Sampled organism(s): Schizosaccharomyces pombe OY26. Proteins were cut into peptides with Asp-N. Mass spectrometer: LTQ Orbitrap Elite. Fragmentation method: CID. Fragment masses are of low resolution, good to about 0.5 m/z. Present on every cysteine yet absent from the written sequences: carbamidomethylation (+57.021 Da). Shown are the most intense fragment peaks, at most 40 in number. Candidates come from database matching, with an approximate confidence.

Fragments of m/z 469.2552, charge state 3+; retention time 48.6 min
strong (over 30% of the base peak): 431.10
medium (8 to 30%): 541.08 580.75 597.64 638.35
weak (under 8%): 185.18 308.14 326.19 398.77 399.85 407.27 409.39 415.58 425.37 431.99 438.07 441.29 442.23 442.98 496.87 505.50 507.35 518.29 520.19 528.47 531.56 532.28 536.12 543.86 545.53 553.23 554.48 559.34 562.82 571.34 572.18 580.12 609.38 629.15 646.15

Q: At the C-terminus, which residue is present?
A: Methionine (M).

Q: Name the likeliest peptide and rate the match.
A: {"DPLAKKAFQKEM": "99%"}

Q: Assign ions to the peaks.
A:
407.27,y3
505.50,y8++
541.08,y9++
597.64,y10++
398.77,y10+++
431.10,y11+++
629.15,b11++
507.35,b5-H2O